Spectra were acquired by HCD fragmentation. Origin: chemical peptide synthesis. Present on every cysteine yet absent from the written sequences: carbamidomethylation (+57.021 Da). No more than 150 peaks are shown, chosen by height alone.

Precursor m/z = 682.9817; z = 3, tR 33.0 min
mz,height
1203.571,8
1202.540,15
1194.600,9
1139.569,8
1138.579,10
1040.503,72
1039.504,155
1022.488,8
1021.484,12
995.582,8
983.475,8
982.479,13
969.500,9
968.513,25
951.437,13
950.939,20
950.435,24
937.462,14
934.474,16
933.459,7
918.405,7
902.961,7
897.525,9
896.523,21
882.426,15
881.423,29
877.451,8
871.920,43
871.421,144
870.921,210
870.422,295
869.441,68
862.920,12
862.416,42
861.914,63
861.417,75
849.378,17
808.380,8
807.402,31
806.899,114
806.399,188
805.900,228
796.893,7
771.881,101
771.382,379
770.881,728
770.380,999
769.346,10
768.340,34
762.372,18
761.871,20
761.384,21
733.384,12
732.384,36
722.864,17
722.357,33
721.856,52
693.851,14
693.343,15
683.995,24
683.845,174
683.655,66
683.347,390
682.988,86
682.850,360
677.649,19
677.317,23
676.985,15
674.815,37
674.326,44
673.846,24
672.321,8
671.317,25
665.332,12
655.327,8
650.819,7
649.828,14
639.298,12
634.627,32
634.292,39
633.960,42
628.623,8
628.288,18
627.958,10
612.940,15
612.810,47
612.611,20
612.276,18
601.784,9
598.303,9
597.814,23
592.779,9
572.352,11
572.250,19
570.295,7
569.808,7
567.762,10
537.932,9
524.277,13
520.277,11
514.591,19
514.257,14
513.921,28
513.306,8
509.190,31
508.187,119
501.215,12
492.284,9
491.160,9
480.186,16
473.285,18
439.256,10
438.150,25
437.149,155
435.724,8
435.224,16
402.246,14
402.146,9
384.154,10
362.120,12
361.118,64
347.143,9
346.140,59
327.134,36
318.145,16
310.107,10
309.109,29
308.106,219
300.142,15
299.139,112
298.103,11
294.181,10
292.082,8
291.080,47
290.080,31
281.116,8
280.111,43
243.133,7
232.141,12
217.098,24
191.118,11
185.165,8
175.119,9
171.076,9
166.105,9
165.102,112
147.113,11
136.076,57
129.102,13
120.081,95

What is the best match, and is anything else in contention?
1. FCEAPGSCVAVHCVAGLGR | 99%

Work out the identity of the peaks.
y1 +R	175.119
y2 +G	232.141
y4 +GL	402.246
y5 +A	473.285
y6 +V	572.352
y7 +C	732.384
y8 +H	869.441
y8++	435.224
y9 +V	968.513
y10++ +A	520.277
y11++ +V	569.808
y12++ +C	649.828
y13++ +S	693.343
y14++ +G	721.856
y15++ +P	770.380
y16++ +A	805.900
y17++ +E	870.422
y18++ +C	950.435
y18+++	633.960
b2 +FC	308.106
b3 +E	437.149
b4 +A	508.187
y15-NH3++	761.871
y16-H2O++	796.893
y17-H2O++	861.417
a2	280.111
precursor-H2O+++	676.985
int. CE	290.080
int. CEA	361.118
int. PGSC	402.146
int. PGSCV	501.215
int. PGSCVA	572.250
imm(F)	120.081
a2 isotope	281.116
b2 isotope	309.109
int. CEA isotope	362.120
y8++ isotope	435.724
b3 isotope	438.150
b4 isotope	509.190
y18+++ isotope	634.292
y18+++ 2nd isotope	634.627
precursor-H2O+++ isotope	677.317
precursor-H2O+++ 2nd isotope	677.649
y13++ isotope	693.851
y14++ isotope	722.357
y14++ 2nd isotope	722.864
y7 isotope	733.384
y15-NH3++ isotope	762.372
y15++ isotope	770.881
y15++ 2nd isotope	771.382
y15++ 3rd isotope	771.881
y16++ isotope	806.399
y16++ 2nd isotope	806.899
y16++ 3rd isotope	807.402
y17-H2O++ isotope	861.914
y17-H2O++ 2nd isotope	862.416
y17-H2O++ 3rd isotope	862.920
y17++ isotope	870.921
y17++ 2nd isotope	871.421
y17++ 3rd isotope	871.920
y18++ isotope	950.939
y18++ 2nd isotope	951.437